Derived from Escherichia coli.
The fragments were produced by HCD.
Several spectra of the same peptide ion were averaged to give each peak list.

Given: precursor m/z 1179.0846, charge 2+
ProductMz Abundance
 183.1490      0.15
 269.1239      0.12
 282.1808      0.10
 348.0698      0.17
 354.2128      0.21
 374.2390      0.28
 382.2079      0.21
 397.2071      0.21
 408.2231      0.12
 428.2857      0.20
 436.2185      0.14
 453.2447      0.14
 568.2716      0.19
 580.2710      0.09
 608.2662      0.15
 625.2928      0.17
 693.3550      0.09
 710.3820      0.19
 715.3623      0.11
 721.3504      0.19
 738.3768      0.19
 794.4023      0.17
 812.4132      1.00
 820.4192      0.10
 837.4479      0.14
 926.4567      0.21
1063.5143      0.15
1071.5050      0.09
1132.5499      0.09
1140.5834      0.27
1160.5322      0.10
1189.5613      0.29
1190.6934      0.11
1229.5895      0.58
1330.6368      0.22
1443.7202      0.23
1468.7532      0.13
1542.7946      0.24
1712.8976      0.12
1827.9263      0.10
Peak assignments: 374.24 y4 | 715.36 y7 +PED | 812.41 y8 +P | 926.46 y9 +N | 1063.51 y10 +H | 794.40 y8-H2O | 1229.59 y12-H2O | 436.22 b5-H2O | 608.27 b7-H2O | 721.35 b8-H2O | 820.42 b9-H2O | 282.18 internal PLA | 397.21 internal PLAD
Likeliest peptide: (+58.01)-GGPLADGIVIT(+58.01)PSHNPPEDGGIK (60%)